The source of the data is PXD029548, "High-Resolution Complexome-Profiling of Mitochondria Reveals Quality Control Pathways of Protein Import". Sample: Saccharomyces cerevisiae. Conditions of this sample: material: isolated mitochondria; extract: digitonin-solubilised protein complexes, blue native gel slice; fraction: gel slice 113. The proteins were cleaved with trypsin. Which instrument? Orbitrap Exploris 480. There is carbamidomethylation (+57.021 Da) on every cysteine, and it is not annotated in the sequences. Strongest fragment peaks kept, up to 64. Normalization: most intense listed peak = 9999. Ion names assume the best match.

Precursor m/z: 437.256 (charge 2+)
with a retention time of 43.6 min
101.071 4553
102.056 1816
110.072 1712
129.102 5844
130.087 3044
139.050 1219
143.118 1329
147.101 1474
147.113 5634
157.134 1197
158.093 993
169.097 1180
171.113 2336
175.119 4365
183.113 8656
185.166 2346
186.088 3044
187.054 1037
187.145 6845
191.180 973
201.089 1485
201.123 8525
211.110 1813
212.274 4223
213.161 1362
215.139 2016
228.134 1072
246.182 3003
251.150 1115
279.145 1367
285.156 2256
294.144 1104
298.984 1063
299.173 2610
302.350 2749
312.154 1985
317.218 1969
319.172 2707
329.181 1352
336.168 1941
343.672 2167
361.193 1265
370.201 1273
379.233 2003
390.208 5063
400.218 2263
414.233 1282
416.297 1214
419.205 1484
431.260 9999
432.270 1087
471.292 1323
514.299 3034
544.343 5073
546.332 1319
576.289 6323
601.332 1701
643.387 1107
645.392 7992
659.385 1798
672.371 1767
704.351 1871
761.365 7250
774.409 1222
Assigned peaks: 102.056 is a1; 129.102 is y1-H2O; 130.087 is y1-NH3; 147.113 is y1; 201.123 is a2; 211.110 is b2-H2O; 246.182 is y2; 285.156 is internal NAV; 299.173 is internal INA; 312.154 is b3-H2O; 317.218 is y3; 329.181 is internal TIN; 400.218 is internal TINA; 414.233 is y4-NH3; 431.260 is y4; 544.343 is y5; 645.392 is y6
Peptide call: EVTINAVK
Assignment confidence: 99%
Competing matches: -
Modifications: none | Calculated mass: 872.4967 Da | Explained intensity: 38% | Bond coverage: 6 of 7 | Protein match: Protoporphyrinogen oxidase (HEM14, P40012) | Location: 449-456 | Stretches of unproven order: E1-V2